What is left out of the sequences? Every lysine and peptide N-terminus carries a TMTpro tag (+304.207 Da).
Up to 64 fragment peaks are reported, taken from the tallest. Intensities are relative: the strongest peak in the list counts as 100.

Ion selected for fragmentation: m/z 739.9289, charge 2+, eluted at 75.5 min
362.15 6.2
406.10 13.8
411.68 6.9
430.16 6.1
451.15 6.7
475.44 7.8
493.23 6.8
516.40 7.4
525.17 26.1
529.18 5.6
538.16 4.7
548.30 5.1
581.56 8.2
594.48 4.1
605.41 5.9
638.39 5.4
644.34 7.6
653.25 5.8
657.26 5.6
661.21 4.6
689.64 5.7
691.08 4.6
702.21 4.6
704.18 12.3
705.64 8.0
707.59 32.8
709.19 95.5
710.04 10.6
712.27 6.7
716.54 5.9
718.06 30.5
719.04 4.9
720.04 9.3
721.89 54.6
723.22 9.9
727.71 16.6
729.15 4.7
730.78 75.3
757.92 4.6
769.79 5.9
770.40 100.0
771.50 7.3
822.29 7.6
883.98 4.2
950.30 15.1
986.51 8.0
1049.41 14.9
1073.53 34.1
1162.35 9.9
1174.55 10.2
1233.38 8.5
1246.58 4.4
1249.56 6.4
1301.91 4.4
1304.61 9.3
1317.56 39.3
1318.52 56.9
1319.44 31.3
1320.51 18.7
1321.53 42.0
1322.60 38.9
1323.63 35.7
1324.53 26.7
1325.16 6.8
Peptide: TSTDLQVLAAR
Assignment confidence: 99%
Mods: only the fixed ones
Chemical formula: C57[13C]7H112N16[15N]2O21
Theoretical neutral mass: 1477.8425 Da
Mass error: +0.5 ppm
Intensity explained: 40%
From protein: 5'-3' exonuclease PLD4 (PLD4, Q96BZ4)
Protein positions: 186-196
Residues whose order the peaks leave open: T3-D4
Labelled peaks: 430.16 (y(4)) | 529.18 (y(5)) | 657.26 (y(6)) | 770.40 (y(7)) | 986.51 (y(9)) | 1073.53 (y(10)) | 406.10 (b(1)) | 493.23 (b(2)) | 709.19 (b(4)) | 822.29 (b(5)) | 950.30 (b(6)) | 1049.41 (b(7)) | 1162.35 (b(8)) | 1233.38 (b(9)) | 1304.61 (b(10)) | 691.08 (b(4)-H2O) | 730.78 (precursor-H2O^2) | 710.04 (b(4) M+1) | 771.50 (y(7) M+1)

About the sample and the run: Sample organism: Homo sapiens. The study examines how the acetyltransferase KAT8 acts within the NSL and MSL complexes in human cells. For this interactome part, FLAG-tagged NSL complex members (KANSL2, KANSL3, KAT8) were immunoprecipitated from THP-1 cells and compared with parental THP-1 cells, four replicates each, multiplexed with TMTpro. Experimental condition: strain: THP-1; material: cells, anti-FLAG immunoprecipitate; treatment: anti-FLAG pull-down; mixed bait: parental, FLAG-KANSL2, FLAG-KANSL3, FLAG-KAT8. Cleavage enzyme: trypsin. The instrument in this experiment was Orbitrap Fusion Lumos; ions were fragmented by CID. Fragments were measured at unit resolution, so match them within 0.5 m/z.